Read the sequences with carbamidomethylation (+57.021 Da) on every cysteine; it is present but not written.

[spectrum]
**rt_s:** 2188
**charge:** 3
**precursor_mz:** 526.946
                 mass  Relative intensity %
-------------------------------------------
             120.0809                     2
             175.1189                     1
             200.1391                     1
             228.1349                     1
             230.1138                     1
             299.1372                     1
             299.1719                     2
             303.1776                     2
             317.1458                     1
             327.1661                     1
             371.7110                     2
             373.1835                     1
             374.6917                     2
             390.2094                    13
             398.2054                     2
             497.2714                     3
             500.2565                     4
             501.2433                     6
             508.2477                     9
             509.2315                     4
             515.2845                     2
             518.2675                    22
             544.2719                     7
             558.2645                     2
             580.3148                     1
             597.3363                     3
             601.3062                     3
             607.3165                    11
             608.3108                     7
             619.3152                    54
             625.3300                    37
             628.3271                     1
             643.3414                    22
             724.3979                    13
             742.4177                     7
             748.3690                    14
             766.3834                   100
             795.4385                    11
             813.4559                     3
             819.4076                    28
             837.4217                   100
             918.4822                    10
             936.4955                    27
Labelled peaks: 175.1189 [y1 +R], 303.1776 [y3 +GA], 390.2094 [y4 +S], 518.2675 [y5 +Q], 619.3152 [y6 +T], 766.3834 [y7 +F], 837.4217 [y8 +A], 936.4955 [y9 +V], 228.1349 [b2 +QV], 299.1719 [b3 +A], 544.2719 [b6 +SGT], 643.3414 [b7 +V], 373.1835 [y4-NH3], 500.2565 [y5-H2O], 501.2433 [y5-NH3], 601.3062 [y6-H2O], 748.3690 [y7-H2O], 374.6917 [y7-H2O(2+)], 819.4076 [y8-H2O], 918.4822 [y9-H2O], 625.3300 [b7-H2O], 724.3979 [b8-H2O], 795.4385 [b9-H2O], 200.1391 [a2], 230.1138 [int TQ], 299.1372 [int TQS-H2O], 317.1458 [int TQS], 120.0809 [F immonium]
Leading candidate: QVASGTVVAFTQSGAR (0.99)
Calculated monoisotopic mass: 1577.8162 Da; Intensity explained: 89%; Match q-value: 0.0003; Organism: Clavibacter nebraskensis; Order not shown by the fragments: Q1-V2, S4-T6, G14-A15

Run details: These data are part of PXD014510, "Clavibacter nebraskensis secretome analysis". The sample was sourced from Clavibacter nebraskensis NCPPB 2581. Cells removed by centrifugation and filtration; filtrate concentrated (10 kDa), TCA-acetone precipitation, reduction, alkylation, dialysis, trypsin digestion, C18 desalting; nanoLC (C18, 120 min gradient) Q Exactive. Recorded for this sample: material: bacterial secretome; strain: DOAB232 (weakly aggressive); medium: tomato xylem sap (non-host). The proteins underwent trypsin digestion. Measured on Q Exactive.